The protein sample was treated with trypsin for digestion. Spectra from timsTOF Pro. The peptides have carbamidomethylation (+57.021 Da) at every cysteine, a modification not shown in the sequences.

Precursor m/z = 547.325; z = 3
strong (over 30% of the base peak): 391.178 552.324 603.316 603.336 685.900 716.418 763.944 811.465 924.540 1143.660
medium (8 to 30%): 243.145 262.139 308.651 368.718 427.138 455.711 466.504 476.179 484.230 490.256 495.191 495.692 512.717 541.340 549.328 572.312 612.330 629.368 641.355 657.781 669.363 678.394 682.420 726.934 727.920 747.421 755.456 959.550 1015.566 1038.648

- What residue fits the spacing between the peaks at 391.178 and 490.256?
  Gap of 99.078 observed, consistent with residue mass 99.068 for valine (V).

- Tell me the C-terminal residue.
  Lysine (K)

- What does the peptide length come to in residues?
  15 residues.

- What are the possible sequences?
  IGVINKGEIILVEDK
Conf.: 0.99
Next best: -

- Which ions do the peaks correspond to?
  243.145 internal NK, 262.139 y2, 391.178 y3, 490.256 y4, 603.336 y5, 629.368 y11^2, 682.420 b7, 685.900 y12^2, 716.418 y6, 726.934 y13-NH3^2, 747.421 b14^2, 763.944 y14^2, 811.465 b8, 924.540 b9, 1015.566 y9, 1143.660 y10

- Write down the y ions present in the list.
  y2, y3, y4, y5, y6, y9, y10, y11, y12 and y14.

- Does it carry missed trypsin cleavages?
  The chain stayed uncut after K6, which makes 1.

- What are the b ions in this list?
  b7, b8, b9 and b14.

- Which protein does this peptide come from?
  ABC transporter ATP-binding protein (CCNA_03483, A0A0H3CCD9), residues 210 to 224.